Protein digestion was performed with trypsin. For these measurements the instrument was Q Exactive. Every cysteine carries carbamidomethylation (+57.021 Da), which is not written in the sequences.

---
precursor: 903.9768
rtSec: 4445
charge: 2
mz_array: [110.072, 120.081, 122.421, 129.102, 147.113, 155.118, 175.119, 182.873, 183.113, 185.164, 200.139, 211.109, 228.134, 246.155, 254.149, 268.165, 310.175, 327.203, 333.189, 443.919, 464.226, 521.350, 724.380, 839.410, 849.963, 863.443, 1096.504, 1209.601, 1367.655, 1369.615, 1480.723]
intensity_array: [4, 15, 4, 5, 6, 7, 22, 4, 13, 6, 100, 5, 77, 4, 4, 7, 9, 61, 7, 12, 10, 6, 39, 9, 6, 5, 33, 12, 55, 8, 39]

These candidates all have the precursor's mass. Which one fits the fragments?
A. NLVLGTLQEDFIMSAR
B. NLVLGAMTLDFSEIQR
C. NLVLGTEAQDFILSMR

A - NLVLGTLQEDFIMSAR. Count the b and y ions that match: 12 for A, 5 for B and 6 for C.

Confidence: almost certain
Peak labels:
- immonium F, 120.081
- y1, 175.119
- a2, 200.139
- b2-NH3, 211.109
- b2, 228.134
- y2, 246.155
- b3-NH3, 310.175
- b3, 327.203
- y3, 333.189
- y4, 464.226
- y6, 724.380
- y7, 839.410
- y9, 1096.504
- y10, 1209.601
- y12, 1367.655
- y13, 1480.723